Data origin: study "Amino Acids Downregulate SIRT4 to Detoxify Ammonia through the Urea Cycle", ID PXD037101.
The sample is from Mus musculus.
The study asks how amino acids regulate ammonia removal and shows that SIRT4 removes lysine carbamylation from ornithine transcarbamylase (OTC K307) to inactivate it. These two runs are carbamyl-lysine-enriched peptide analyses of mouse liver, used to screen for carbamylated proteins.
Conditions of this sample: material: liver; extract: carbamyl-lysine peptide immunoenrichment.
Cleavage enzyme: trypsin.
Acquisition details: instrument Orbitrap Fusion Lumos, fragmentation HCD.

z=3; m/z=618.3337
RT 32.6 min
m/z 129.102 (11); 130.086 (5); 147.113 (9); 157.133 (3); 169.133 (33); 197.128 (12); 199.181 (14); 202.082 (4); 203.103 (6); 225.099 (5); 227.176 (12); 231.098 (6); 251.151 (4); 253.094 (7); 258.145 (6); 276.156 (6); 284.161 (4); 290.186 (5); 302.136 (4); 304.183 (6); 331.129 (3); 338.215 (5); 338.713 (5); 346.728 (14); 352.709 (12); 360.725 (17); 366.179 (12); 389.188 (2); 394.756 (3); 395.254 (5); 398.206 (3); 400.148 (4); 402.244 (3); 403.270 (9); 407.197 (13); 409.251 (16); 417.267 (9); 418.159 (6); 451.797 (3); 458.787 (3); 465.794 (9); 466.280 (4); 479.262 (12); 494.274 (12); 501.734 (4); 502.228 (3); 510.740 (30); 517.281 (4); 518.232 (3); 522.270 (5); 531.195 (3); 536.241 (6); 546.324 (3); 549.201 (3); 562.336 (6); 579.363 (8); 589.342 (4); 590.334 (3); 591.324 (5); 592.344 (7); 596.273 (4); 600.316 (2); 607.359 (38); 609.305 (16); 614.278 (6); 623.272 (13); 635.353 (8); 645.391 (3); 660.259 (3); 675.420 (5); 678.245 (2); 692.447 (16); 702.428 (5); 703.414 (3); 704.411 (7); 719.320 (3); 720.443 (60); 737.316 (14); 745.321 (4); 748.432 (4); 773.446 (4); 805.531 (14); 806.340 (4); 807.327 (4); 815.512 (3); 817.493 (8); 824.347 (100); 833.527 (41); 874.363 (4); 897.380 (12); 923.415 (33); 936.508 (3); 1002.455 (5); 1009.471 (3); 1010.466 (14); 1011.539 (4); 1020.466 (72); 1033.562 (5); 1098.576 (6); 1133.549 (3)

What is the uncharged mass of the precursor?
1851.979 Da. Working: subtract the proton mass 1.00728 from the m/z, then multiply by 3.

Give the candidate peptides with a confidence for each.
LKDHLLIPVSNSEMEK - 0.99

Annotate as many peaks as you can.
824.347 y7, 1020.466 y9, 720.443 b6, 833.527 b7, 607.359 b5, 923.415 y8, 169.133 PV-CO internal, 510.740 y9²⁺, 360.725 b6²⁺, 692.447 a6, 737.316 y6, 805.531 a7, 199.181 LL-CO internal, 407.197 y3, 623.272 y5, 227.176 LL internal, 494.274 b4, 479.262 DHLL internal, 366.179 DHL internal, 197.128 PV internal, 129.102 y1-H2O, 147.113 y1, 417.267 b7²⁺, 465.794 b8²⁺, 579.363 a5, 253.094 DH internal, 304.183 b5²⁺, 418.159 SNSE internal, 614.278 PVSNSE internal, 258.145 y2-H2O, 276.156 y2, 536.241 y4, 130.086 y1-NH3, 702.428 b6-H2O, 1002.455 y9-H2O, 225.099 DH-CO internal, 807.327 y7-NH3, 202.082 SN internal, 466.280 a4, 589.342 b5-H2O, 501.734 y9-H2O²⁺, 284.161 PVS internal, 806.340 y7-H2O, 251.151 HL internal, 590.334 b5-NH3, 815.512 b7-H2O, 518.232 y4-H2O, 398.206 PVSN internal, 1133.549 y10, 703.414 b6-NH3, 502.228 y9-NH3²⁺, 331.129 NSE internal, 389.188 y3-H2O

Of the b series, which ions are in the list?
b4, b5, b6, b7 and b8.

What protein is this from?
N(G),N(G)-dimethylarginine dimethylaminohydrolase 1 (Ddah1, Q9CWS0), residues 252 to 267.

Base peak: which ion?
It is y7 at m/z 824.347: the last 7 residues (SNSEMEK), charge 1+.